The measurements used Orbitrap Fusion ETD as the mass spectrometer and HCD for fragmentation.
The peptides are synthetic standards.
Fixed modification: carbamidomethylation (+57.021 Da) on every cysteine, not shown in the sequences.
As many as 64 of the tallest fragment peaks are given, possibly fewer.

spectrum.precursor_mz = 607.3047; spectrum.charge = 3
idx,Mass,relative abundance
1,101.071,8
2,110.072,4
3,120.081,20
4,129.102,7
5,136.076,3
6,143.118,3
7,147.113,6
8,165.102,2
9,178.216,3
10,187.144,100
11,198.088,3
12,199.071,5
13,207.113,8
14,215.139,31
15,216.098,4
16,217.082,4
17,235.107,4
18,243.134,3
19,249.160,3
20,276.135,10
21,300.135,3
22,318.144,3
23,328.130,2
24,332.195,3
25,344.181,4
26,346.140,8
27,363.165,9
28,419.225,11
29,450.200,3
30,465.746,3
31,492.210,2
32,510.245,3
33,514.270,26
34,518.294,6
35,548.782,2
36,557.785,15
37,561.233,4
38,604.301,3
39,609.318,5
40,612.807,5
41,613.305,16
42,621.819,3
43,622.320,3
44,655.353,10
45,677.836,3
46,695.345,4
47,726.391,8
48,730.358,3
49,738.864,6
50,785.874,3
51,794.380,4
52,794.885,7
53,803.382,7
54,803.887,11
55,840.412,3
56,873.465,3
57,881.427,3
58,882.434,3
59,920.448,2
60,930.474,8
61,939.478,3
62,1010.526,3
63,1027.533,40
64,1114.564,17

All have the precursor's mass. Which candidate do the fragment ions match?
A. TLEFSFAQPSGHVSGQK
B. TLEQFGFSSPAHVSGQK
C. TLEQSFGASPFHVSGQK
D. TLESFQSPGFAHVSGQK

TLESFQSPGFAHVSGQK, listed as D.

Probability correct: 99%
Fragment annotation:
187.144 → a2
1027.533 → y10
215.139 → b2
514.270 → y10++
120.081 → immonium F
1114.564 → y11
613.305 → y12-NH3++
557.785 → y11++
419.225 → y4
803.887 → y15++ M+1
276.135 → FQ internal
655.353 → y6
363.165 → SFQ internal
726.391 → y7
101.071 → immonium Q
930.474 → y9
207.113 → SF-CO internal
803.382 → y15++
129.102 → y1-H2O
518.294 → y5
147.113 → y1
738.864 → y14++
199.071 → ES-H2O internal
609.318 → PGFAHV internal
612.807 → y12-H2O++
216.098 → QS internal
695.345 → y13++
110.072 → immonium H
344.181 → b3
794.380 → y15-H2O++
235.107 → SF internal
217.082 → ES internal
622.320 → y12++ M+1
198.088 → QS-H2O internal
621.819 → y12++
873.465 → y8
450.200 → SFQS internal
510.245 → PGFAH internal
730.358 → y14-NH3++
243.134 → LE internal
332.195 → y3
465.746 → y9++
492.210 → ESFQ internal
548.782 → y11-H2O++